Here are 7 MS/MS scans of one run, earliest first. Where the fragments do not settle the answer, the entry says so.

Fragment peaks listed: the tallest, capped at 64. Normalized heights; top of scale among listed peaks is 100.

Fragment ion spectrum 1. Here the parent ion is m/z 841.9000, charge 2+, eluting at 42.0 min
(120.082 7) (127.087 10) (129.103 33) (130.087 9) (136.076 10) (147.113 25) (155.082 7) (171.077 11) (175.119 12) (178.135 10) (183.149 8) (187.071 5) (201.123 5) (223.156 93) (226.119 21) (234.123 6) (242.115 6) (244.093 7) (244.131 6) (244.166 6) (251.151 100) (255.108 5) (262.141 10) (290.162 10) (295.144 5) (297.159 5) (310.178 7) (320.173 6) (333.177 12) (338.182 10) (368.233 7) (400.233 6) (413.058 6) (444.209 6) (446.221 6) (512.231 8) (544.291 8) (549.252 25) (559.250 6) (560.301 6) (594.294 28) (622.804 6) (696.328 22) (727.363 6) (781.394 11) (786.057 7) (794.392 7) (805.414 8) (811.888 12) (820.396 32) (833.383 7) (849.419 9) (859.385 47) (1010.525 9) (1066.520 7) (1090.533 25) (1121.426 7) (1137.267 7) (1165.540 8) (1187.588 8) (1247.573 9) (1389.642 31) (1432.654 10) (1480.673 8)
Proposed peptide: HLSSQNRYFSEADK at M+1 (75%); alternatively HLSSQ(+0.98)NRYFSEADK (5%); alternatively HLSSQN(+0.98)RYFSEADK (5%)
Identified fragments, taking the likeliest candidate:
120.082 immonium F
129.103 y1-H2O
130.087 y1-NH3
136.076 immonium Y
147.113 y1
187.071 internal AD
201.123 internal LS
223.156 a2
244.131 y2-H2O
251.151 b2
262.141 y2
320.173 b3-H2O
333.177 y3
338.182 b3
444.209 y4-H2O
549.252 y5
696.328 y6
805.414 b7-H2O
859.385 y7

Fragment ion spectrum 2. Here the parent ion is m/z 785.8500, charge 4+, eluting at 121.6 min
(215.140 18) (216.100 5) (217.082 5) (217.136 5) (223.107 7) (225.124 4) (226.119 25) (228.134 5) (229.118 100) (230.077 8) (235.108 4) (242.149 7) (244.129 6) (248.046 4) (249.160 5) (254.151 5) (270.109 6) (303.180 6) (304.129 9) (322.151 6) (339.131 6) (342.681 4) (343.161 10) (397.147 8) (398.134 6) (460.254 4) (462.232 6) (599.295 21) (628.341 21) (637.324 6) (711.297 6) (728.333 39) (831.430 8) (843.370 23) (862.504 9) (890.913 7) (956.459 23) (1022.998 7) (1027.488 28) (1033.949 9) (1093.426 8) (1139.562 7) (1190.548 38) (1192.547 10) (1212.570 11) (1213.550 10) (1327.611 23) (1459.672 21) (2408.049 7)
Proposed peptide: VEIGGDGQTTDGTEPSHMHYALDENYFR at M+1 (90%)
Explained intensity: 56%; Bonds covered: 9 of 27
Identified fragments:
217.082 internal TD
228.134 internal IGG
229.118 b2
230.077 internal GGD
235.108 internal YA
322.151 internal PSH
343.161 internal IGGD
599.295 y4
728.333 y5
843.370 y6
956.459 y7
1027.488 y8
1033.949 y17(2+)
1190.548 y9
1213.550 b13-H2O
1327.611 y10

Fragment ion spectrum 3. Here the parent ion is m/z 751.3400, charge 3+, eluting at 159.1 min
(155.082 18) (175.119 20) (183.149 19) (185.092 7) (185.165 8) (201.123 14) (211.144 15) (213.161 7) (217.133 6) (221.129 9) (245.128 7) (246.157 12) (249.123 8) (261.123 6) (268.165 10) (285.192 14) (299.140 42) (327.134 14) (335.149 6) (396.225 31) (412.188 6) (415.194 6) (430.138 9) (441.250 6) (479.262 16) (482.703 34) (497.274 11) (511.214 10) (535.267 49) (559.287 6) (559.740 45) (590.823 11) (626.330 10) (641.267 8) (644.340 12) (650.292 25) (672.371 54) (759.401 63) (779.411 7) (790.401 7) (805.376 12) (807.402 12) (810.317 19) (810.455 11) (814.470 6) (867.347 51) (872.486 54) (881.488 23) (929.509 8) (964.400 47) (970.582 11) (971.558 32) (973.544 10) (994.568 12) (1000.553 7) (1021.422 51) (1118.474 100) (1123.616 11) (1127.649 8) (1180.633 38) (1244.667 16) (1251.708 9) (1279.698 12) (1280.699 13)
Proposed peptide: YYPLGQTFYPGPGC(+57.02)DSLC(+57.02)R at M+1 (90%)
Explained intensity: 55%; Bonds covered: 11 of 18
Identified fragments:
155.082 internal PG
175.119 y1
183.149 internal PL-CO
201.123 internal SL
211.144 internal PL
221.129 internal TF-CO
249.123 internal TF
261.123 internal YP
268.165 internal PLG
299.140 a2
327.134 b2
335.149 y2
396.225 internal PLGQ
412.188 internal TFY
430.138 internal PGC(+57.02)D
482.703 y8(2+)
497.274 internal PLGQT
511.214 y9(2+)
535.267 y4
559.740 y10(2+)
641.267 y11(2+)
644.340 internal PLGQTF
650.292 y5
810.317 y6
867.347 y7
964.400 y8
1021.422 y9
1118.474 y10

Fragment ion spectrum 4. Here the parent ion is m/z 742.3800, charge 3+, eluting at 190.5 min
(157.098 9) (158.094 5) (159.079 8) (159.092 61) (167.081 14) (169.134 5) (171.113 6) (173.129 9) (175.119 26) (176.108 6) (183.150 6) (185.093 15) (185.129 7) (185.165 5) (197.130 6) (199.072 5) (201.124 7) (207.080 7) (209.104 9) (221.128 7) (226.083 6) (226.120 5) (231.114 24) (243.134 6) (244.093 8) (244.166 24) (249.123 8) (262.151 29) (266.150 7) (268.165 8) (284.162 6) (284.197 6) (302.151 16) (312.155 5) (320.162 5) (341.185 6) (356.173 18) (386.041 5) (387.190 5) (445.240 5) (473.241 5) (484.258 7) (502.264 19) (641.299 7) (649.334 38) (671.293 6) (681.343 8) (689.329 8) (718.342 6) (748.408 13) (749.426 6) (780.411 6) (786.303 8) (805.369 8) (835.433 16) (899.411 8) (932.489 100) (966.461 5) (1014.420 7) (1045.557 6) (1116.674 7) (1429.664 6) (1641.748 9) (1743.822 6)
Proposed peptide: FTALSSESIENLPSVFGSNPK at M+1 (90%)
Explained intensity: 55%; Bonds covered: 10 of 20
Identified fragments:
157.098 internal PS-CO
167.081 internal PS-H2O
173.129 internal LS-CO
185.093 internal PS
185.129 internal AL
201.124 internal LS
221.128 a2
226.083 internal EN-H2O
231.114 b2-H2O
243.134 internal IE
244.093 internal EN
244.166 y2
249.123 b2
266.150 internal PSV-H2O
284.162 internal PSV
302.151 b3-H2O
320.162 b3
341.185 y3-NH3
445.240 y4
484.258 y5-H2O
502.264 y5
649.334 y6
718.342 b7-H2O
748.408 y7
805.369 b8-H2O
835.433 y8
932.489 y9
1045.557 y10

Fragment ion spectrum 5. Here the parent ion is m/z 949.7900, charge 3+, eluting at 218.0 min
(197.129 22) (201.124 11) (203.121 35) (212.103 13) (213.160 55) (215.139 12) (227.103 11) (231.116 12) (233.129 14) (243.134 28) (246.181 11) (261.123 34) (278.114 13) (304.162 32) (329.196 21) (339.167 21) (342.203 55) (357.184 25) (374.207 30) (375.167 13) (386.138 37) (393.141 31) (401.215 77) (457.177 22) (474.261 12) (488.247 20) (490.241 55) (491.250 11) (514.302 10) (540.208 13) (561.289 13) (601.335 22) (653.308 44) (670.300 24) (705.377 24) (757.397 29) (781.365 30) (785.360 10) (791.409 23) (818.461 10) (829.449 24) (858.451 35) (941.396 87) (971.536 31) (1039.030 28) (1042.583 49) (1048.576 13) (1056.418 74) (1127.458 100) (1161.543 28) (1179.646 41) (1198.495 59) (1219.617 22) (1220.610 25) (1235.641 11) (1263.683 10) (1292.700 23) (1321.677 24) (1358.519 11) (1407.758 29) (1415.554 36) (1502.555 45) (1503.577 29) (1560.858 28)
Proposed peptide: VMGGYDFPGSNSNIDLHALTGWIPER at M+1 (85%); alternatively something unlisted (15%)
Explained intensity: 30%; Bonds covered: 12 of 25
Identified fragments:
203.121 a2
231.116 b2
278.114 internal GGY
304.162 y2
342.203 internal IDL
393.141 internal GGYD
401.215 y3
514.302 y4
757.397 y6
858.451 y7
971.536 y8
1039.030 y19(2+)
1042.583 y9
1161.543 y21-NH3(2+)
1179.646 y10
1292.700 y11
1407.758 y12

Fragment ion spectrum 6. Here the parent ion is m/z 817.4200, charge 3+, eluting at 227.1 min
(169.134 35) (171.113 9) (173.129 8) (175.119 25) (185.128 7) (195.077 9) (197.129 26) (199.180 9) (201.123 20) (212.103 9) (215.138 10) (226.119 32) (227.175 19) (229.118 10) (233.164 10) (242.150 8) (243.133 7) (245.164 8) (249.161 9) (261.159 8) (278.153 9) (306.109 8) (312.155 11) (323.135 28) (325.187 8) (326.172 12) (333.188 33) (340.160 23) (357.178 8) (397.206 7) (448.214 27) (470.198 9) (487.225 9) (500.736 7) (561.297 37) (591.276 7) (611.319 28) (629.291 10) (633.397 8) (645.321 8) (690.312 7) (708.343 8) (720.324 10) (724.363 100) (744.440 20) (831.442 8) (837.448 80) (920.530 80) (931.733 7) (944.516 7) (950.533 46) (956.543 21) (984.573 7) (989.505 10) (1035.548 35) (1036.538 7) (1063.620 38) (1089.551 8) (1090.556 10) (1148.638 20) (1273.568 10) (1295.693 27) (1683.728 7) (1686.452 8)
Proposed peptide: ADKDQAN(+0.98)DGLSSALLILYLDSAR (45%); alternatively ADKDQANDGLSSALLILYLDSAR at M+1 (45%); alternatively something unlisted (10%)
The extra dalton could be deamidation or an isotope peak.
Identified fragments, taking the likeliest candidate:
175.119 y1
333.188 y3
448.214 y4
561.297 y5
629.291 b6
724.363 y6
837.448 y7
950.533 y8
1063.620 y9

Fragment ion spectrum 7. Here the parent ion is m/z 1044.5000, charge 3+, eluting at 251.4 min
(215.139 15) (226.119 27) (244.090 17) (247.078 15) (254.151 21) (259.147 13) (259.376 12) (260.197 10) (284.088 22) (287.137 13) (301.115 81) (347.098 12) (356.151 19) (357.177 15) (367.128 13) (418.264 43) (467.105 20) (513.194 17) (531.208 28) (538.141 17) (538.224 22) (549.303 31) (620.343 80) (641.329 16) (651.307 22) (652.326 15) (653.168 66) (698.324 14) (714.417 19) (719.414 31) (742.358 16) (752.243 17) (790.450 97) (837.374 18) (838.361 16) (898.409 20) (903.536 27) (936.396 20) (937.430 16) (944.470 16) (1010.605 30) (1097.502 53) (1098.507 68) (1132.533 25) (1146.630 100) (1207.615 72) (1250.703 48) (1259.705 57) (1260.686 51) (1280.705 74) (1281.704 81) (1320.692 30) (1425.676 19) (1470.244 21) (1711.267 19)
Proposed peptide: GQDMETEAHQNKLEEMINELAVAMTAVK at M+1 (90%)
Explained intensity: 34%; Bonds covered: 9 of 27
Identified fragments:
284.088 b3-NH3
301.115 b3
357.177 internal INE
418.264 y4
549.303 y5
620.343 y6
719.414 y7
790.450 y8
903.536 y9
936.396 b16(2+)
1146.630 y11
1259.705 y12

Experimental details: The material is from Homo sapiens. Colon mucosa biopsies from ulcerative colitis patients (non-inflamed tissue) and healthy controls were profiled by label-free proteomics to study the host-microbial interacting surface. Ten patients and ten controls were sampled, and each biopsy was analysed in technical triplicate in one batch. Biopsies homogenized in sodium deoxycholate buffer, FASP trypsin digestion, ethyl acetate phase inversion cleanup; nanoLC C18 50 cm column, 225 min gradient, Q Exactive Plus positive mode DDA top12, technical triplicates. Conditions of this sample: material: colon mucosa biopsy (sigmoid); clinical group: healthy control; method: nanoLC C18, Q Exactive Plus, positive DDA, label-free. Peptides were generated by digestion with trypsin. Fragmented using HCD.